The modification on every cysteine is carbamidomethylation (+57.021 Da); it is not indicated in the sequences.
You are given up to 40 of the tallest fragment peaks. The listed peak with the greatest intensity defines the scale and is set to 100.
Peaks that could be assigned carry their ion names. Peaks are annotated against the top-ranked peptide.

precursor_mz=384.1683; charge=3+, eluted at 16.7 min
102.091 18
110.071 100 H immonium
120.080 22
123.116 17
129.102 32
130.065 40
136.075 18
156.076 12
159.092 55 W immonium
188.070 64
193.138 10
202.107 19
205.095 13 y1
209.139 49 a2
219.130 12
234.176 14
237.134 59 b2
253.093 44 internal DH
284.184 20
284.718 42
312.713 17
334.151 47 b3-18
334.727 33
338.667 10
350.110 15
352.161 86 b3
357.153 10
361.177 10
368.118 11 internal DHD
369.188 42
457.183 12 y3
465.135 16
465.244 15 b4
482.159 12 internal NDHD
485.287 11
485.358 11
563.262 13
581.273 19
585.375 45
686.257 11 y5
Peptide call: HVDINDHDW, 99%
Theoretical neutral mass: 1149.4839 Da
Precursor error: -0.8 ppm
Backbone bonds with an ion: 5 of 8
Organism: Homo sapiens
Measured neutral mass: 1149.483 Da
Order not fixed by the main ion series: H1-V2, N5-D6, H7-D8

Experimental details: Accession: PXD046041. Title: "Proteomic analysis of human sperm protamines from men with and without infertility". This sample is of Homo sapiens origin. Recorded for this sample: material: sperm; extract: acid-extracted protamines, gel bands of protamine 1 and 2. The proteins underwent chymotrypsin digestion. Instrument of acquisition: Orbitrap Fusion Lumos.